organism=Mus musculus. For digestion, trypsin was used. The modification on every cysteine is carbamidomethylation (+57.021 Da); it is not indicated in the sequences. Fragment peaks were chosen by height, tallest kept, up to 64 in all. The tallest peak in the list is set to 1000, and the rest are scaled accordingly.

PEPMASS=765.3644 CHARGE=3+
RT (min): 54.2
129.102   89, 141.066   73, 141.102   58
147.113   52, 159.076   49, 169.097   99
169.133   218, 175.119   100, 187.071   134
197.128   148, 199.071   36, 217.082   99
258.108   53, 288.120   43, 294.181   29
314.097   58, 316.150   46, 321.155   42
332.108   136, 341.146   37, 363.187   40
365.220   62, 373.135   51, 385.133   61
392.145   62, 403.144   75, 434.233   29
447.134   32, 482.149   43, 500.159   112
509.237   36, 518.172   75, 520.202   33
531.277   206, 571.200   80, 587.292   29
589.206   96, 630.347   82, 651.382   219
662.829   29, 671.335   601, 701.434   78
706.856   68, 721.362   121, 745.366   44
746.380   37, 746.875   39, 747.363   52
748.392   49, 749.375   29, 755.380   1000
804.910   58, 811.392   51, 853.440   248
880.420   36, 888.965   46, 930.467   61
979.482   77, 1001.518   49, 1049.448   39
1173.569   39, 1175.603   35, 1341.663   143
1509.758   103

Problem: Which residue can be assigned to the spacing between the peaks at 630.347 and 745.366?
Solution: The residue matching the gap of 115.019 is aspartate (D), residue mass 115.027.

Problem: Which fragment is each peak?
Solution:
147.113,y1
363.187,y3
531.277,y5
630.347,y6
745.366,y7
1001.518,y9
1173.569,y11
587.292,y11^2
1341.663,y13
671.335,y13^2
706.856,y14^2
1509.758,y15
755.380,y15^2
804.910,y16^2
853.440,y17^2
888.965,y18^2
187.071,b2
288.120,b3
403.144,b4
518.172,b5
589.206,b6
129.102,y1-18
662.829,y13-17^2
746.380,y15-18^2
746.875,y15-17^2
385.133,b4-18
500.159,b5-18
571.200,b6-18
159.076,a2
141.102,internal AP-28
169.097,internal AP
169.133,internal PV-28
197.128,internal PV
199.071,internal DT-18
217.082,internal DT
294.181,internal PVP
314.097,internal DTD-18
332.108,internal DTD
341.146,internal PAGD
365.220,internal APVP
447.134,internal DTDD
509.237,internal PAPAGD

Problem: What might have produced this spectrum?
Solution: ADTDDAPVPAPAGDQKDVPASEK
Reliability: secure

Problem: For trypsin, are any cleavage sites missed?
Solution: 1 found, after K16.

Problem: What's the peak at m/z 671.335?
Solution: m/z 671.335, ion y13^2, the last 13 residues (PAGDQKDVPASEK), charge 2+.

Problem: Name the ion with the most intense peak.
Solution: At m/z 755.380: y15^2, corresponding to the last 15 residues (PAPAGDQKDVPASEK), charge 2+.

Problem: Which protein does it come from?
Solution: Nucleobindin-1 (Nucb1, Q02819), residues 420 to 442.